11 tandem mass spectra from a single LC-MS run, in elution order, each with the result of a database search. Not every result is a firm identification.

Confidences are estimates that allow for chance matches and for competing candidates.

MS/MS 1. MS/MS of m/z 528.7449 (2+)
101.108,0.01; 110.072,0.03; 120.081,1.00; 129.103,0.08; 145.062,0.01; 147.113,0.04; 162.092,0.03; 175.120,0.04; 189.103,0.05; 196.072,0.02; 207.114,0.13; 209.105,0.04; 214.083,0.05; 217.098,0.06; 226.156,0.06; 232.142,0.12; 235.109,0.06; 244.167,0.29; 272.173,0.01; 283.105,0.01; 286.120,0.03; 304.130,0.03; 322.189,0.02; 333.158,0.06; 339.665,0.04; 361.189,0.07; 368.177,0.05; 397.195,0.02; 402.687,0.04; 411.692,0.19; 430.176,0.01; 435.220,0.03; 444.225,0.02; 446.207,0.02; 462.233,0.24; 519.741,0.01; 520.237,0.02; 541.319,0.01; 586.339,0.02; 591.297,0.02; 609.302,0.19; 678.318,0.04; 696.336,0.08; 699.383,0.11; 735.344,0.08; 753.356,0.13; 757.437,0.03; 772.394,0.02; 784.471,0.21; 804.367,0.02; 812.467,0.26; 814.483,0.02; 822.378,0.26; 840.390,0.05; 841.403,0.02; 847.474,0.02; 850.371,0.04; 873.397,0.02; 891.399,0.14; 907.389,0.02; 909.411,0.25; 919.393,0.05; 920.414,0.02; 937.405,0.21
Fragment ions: 175.12 (y1), 232.14 (y2), 361.19 (y3), 462.23 (y4), 609.30 (y5), 696.34 (y6), 753.36 (y7), 822.38 (y8), 411.69 (y8++), 909.41 (y9), 235.11 (b2), 304.13 (b3), 444.23 (y4-H2O), 591.30 (y5-H2O), 678.32 (y6-H2O), 339.67 (y6-H2O++), 735.34 (y7-H2O), 368.18 (y7-H2O++), 804.37 (y8-H2O), 402.69 (y8-H2O++), 891.40 (y9-H2O), 446.21 (y9-H2O++), 217.10 (b2-H2O), 286.12 (b3-H2O), 430.18 (b5-H2O), 207.11 (a2), 519.74 (precursor-H2O++), 145.06 (internal GS), 196.07 (internal SS[Dehydrated]G-H2O), 214.08 (internal SS[Dehydrated]G), 120.08 (immonium F)
Likeliest peptide: FSS[Dehydrated]GSFTEGR
How sure: 90%
Precursor neutral mass: 1055.475 Da

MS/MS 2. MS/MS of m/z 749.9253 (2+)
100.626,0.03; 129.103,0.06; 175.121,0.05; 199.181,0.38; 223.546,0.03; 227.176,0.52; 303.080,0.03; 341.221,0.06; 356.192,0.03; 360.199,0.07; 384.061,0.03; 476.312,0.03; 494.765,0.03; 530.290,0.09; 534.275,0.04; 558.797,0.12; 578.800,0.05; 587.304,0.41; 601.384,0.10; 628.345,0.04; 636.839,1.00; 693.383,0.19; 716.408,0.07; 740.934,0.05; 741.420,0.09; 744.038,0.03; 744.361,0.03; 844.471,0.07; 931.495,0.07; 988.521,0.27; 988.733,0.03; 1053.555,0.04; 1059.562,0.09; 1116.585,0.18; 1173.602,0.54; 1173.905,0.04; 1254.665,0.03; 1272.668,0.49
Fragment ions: 175.12 (y1), 360.20 (y3), 601.38 (y5), 716.41 (y6), 844.47 (y7), 931.50 (y8), 988.52 (y9), 494.77 (y9++), 1059.56 (y10), 530.29 (y10++), 1116.59 (y11), 558.80 (y11++), 1173.60 (y12), 587.30 (y12++), 1272.67 (y13), 636.84 (y13++), 693.38 (y14++), 227.18 (b2), 578.80 (y12-NH3++), 1254.67 (y13-H2O), 199.18 (a2), 741.42 (precursor-NH3++)
Likeliest peptide: IIVGGAGSQDKINAR
How sure: 99%
Precursor neutral mass: 1497.836 Da

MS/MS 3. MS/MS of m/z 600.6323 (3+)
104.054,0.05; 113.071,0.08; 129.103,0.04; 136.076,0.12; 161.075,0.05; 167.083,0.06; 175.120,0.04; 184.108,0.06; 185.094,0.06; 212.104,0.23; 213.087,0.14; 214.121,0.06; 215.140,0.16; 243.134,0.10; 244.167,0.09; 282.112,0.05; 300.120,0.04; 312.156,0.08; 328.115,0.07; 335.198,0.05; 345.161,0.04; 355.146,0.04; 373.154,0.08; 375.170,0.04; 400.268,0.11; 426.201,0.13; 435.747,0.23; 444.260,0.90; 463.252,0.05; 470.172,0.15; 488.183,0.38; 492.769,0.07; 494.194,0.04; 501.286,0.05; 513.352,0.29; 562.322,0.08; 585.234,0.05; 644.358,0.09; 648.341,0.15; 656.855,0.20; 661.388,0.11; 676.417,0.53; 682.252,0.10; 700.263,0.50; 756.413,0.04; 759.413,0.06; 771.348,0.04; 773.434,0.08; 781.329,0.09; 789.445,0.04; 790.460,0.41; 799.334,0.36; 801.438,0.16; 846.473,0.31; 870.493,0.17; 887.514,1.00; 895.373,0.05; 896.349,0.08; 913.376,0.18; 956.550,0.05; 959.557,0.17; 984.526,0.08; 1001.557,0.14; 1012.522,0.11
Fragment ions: 244.17 (y2), 400.27 (y3), 513.35 (y4), 676.42 (y5), 790.46 (y6), 887.51 (y7), 444.26 (y7++), 1001.56 (y8), 501.29 (y8++), 656.86 (y11++), 373.15 (b4), 488.18 (b5), 585.23 (b6), 700.26 (b7), 799.33 (b8), 913.38 (b9), 129.10 (y1-H2O), 773.43 (y6-NH3), 870.49 (y7-NH3), 435.75 (y7-NH3++), 984.53 (y8-NH3), 492.77 (y8-NH3++), 648.34 (y11-NH3++), 355.15 (b4-H2O), 470.17 (b5-H2O), 682.25 (b7-H2O), 781.33 (b8-H2O), 895.37 (b9-H2O), 896.35 (b9-NH3), 161.08 (a2), 345.16 (a4), 167.08 (internal TT[Dehydrated]-H2O), 184.11 (internal NP-CO), 185.09 (internal TT[Dehydrated]), 212.10 (internal NP), 213.09 (internal DP), 214.12 (internal VN), 282.11 (internal TT[Dehydrated]D-H2O), 300.12 (internal TT[Dehydrated]D), 312.16 (internal PDV), 328.12 (internal DPD), 375.17 (internal PNY), 426.20 (internal PDVN), 644.36 (internal PNYIR), 104.05 (immonium M), 136.08 (immonium Y)
Likeliest peptide: GMTT[Dehydrated]DPDVNPNYIRPK
How sure: 40%
Other possibilities: GMT[Dehydrated]TDPDVNPNYIRPK [35%]; GMTTD[Dehydrated]PDVNPNYIRPK [10%]
Precursor neutral mass: 1798.875 Da

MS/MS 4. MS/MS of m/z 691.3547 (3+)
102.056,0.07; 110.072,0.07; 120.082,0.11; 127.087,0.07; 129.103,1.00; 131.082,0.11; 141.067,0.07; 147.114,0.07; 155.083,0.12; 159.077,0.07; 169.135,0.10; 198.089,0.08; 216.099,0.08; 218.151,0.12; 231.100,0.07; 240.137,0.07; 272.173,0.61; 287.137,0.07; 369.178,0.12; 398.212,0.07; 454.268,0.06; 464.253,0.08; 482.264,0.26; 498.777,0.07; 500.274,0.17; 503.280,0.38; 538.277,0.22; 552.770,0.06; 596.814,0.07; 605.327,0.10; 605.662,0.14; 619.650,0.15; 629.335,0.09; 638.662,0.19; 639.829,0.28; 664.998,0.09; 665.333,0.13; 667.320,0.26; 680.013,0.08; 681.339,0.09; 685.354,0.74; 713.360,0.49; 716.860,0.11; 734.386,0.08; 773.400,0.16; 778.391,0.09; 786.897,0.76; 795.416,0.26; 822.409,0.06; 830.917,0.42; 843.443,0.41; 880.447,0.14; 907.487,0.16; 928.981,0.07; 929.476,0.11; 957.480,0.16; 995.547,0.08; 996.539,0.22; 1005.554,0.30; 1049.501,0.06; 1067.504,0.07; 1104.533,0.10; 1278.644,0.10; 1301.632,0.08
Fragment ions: no assignments
Likeliest peptide: no confident match
Precursor neutral mass: 2071.042 Da

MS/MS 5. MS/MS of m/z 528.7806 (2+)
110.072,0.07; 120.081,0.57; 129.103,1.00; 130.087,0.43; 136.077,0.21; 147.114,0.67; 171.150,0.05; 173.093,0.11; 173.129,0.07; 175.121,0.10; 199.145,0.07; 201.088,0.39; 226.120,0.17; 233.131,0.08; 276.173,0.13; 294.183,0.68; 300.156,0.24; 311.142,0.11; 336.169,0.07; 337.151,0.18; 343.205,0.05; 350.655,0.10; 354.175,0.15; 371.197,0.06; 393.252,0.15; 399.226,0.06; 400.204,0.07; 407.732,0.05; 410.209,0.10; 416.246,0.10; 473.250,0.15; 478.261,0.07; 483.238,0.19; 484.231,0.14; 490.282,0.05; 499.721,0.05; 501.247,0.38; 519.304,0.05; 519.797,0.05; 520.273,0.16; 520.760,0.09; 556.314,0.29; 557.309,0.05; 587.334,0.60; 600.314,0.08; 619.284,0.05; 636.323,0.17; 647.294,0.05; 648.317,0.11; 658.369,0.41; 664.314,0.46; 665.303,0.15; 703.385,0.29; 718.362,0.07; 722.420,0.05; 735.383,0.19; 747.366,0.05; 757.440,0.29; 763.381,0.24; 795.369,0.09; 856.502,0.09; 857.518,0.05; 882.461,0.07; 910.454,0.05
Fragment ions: 147.11 (y1), 294.18 (y2), 393.25 (y3), 556.31 (y4), 703.39 (y5), 416.25 (y6++), 354.18 (b3), 501.25 (b4), 664.31 (b5), 763.38 (b6), 910.45 (b7), 129.10 (y1-H2O), 130.09 (y1-NH3), 276.17 (y2-H2O), 407.73 (y6-NH3++), 336.17 (b3-H2O), 337.15 (b3-NH3), 483.24 (b4-H2O), 647.29 (b5-NH3), 473.25 (a4), 735.38 (a6), 882.46 (a7), 520.27 (precursor-NH3++), 311.14 (internal FY), 410.21 (internal FYV), 120.08 (immonium F), 136.08 (immonium Y)
Likeliest peptide: [Glu->pyro-Glu]-ENKFYVFK
How sure: 75%
Other possibilities: something unlisted [25%]
Precursor neutral mass: 1055.547 Da

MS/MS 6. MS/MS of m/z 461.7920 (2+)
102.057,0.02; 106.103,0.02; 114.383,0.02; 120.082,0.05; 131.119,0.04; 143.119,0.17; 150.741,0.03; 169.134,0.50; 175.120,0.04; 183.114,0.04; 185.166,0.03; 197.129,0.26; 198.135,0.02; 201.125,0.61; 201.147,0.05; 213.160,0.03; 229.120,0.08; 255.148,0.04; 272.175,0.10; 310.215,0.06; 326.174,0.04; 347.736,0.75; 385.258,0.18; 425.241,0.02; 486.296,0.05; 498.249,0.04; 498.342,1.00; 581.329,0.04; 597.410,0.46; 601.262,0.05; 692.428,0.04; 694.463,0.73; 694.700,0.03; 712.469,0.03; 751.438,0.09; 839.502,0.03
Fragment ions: 175.12 (y1), 272.18 (y2), 385.26 (y3), 498.34 (y4), 597.41 (y5), 694.46 (y6), 347.74 (y6++), 229.12 (b2), 326.17 (b3), 425.24 (b4), 255.15 (y2-NH3), 201.13 (a2), 169.13 (internal PV-CO), 185.17 (internal VL-CO), 197.13 (internal PV), 213.16 (internal VL), 310.22 (internal LPV), 198.14 (internal PV isotope)
Likeliest peptide: DLPVLLPR
How sure: 99%
Precursor neutral mass: 921.569 Da

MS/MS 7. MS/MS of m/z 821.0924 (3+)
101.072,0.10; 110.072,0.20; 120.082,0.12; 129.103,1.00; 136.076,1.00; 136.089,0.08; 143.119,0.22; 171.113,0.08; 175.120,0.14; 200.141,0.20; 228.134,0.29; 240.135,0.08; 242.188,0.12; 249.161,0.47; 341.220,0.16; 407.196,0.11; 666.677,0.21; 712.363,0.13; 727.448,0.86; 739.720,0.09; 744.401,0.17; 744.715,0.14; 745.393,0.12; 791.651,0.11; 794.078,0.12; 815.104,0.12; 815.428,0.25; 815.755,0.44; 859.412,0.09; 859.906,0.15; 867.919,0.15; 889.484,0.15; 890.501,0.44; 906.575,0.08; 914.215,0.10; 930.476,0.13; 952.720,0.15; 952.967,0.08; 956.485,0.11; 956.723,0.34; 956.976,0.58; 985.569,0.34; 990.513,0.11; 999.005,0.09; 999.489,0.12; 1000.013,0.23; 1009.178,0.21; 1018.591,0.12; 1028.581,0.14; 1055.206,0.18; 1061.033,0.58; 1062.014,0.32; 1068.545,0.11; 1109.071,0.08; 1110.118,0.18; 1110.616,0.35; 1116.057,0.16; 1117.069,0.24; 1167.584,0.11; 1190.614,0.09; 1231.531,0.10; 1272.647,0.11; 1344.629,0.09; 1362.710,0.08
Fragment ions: 175.12 (y1), 727.45 (y7), 890.50 (y8), 1018.59 (y9), 745.39 (y13++), 1061.03 (y18++), 228.13 (b2), 341.22 (b3), 867.92 (b14++), 1109.07 (y19-NH3++), 859.41 (b14-NH3++), 956.98 (b16-H2O++), 101.07 (a1), 200.14 (a2), 815.43 (precursor-NH3+++), 136.08 (immonium Y)
Likeliest peptide: QVLPNPWDNVEEKYPVGSIVR + a sodium ion in place of a proton (+21.982 Da) (site open)
How sure: 40%
Other possibilities: something unlisted [60%]
Precursor neutral mass: 2460.255 Da

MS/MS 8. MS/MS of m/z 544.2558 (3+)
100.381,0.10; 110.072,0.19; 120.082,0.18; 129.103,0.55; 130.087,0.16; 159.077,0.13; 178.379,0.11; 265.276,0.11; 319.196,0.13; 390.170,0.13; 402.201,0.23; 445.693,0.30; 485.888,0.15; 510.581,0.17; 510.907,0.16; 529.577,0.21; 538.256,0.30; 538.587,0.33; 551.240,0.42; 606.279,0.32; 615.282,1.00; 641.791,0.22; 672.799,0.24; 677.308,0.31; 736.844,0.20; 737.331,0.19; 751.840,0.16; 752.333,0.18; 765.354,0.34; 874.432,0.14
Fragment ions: 445.69 (y7++), 615.28 (y10++), 672.80 (y11++), 736.84 (y12++), 765.35 (y13++), 159.08 (b2), 402.20 (b4), 641.79 (b11++), 677.31 (b12++), 129.10 (y1-H2O), 130.09 (y1-NH3), 606.28 (y10-H2O++), 538.26 (precursor-H2O+++), 538.59 (precursor-NH3+++), 120.08 (immonium F)
Likeliest peptide: TGKDPLEVFEQAMK with a calcium ion in place of two protons (+37.947 Da); the site is not settled
How sure: 90%
Precursor neutral mass: 1629.746 Da

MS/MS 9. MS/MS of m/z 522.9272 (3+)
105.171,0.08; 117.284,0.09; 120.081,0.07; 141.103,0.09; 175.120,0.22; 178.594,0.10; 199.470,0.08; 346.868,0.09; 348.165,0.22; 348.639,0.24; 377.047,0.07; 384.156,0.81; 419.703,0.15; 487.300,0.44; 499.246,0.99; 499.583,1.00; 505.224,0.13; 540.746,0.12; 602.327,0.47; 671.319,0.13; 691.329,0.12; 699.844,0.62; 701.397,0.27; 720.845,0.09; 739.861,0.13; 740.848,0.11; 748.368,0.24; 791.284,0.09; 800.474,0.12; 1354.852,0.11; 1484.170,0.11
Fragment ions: 175.12 (y1), 487.30 (y4), 602.33 (y5), 701.40 (y6), 800.47 (y7), 671.32 (y11++), 699.84 (y12++), 748.37 (y13++), 499.25 (y13+++), 691.33 (y12-NH3++), 739.86 (y13-NH3++), 141.10 (a2), 120.08 (immonium F), 499.58 (y13+++ isotope)
Likeliest peptide: APGFLQDVVDAQIR + a calcium ion in place of two protons (+37.947 Da) (site open)
How sure: 90%
Precursor neutral mass: 1565.760 Da

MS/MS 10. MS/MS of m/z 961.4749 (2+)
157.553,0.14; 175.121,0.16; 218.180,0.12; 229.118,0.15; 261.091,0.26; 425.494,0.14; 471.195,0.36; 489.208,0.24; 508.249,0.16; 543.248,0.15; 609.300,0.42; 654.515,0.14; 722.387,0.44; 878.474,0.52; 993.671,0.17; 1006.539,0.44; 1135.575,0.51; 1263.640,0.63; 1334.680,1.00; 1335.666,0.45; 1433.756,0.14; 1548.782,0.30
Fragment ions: 175.12 (y1), 508.25 (y4), 609.30 (y5), 722.39 (y6), 878.47 (y8), 1006.54 (y9), 1135.58 (y10), 1263.64 (y11), 1334.68 (y12), 1433.76 (y13), 1548.78 (y14), 261.09 (b2), 489.21 (b4), 471.20 (b4-H2O), 229.12 (internal ID)
Likeliest peptide: EMIDVAQEQGVITAFDR
How sure: 99%
Precursor neutral mass: 1920.935 Da

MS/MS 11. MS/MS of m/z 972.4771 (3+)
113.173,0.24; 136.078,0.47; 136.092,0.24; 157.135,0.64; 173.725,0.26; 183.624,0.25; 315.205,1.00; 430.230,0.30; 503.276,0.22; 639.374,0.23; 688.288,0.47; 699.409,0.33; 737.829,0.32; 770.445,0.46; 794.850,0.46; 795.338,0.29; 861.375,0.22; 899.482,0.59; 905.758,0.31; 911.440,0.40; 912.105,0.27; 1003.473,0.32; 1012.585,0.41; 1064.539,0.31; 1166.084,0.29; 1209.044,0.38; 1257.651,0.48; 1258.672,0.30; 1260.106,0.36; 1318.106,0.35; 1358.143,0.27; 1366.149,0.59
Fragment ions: 315.21 (y3), 430.23 (y4), 699.41 (y7), 770.45 (y8), 899.48 (y9), 1012.59 (y10), 1257.65 (y12), 1166.08 (y22++), 1260.11 (y24++), 1366.15 (y26++), 157.14 (a2), 136.08 (immonium Y)
Likeliest peptide: ALPDGMGFNALTGEYVNMIEAGIVDPAK plus a sodium ion in place of a proton (+21.982 Da), site not determined
How sure: 40%
Other possibilities: something unlisted [60%]
Precursor neutral mass: 2914.409 Da

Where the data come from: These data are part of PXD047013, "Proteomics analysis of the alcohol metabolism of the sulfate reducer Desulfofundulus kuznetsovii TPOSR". Sample species: Desulfofundulus sp. TPOSR. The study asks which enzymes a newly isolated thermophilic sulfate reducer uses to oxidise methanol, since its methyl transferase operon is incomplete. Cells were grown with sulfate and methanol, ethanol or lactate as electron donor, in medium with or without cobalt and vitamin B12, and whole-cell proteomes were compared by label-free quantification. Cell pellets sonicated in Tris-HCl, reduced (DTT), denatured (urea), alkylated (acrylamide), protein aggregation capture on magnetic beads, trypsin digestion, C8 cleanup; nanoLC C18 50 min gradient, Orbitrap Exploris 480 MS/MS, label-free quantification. Sample details: strain: TPOSR (DSM 110707); genome: GCF_011393055.1; material: cells; treatment: lactate (20 mM) as electron donor; time: mid-exponential phase. Proteins were proteolysed with trypsin. Instrument: Orbitrap Exploris 480 (fragmentation by HCD).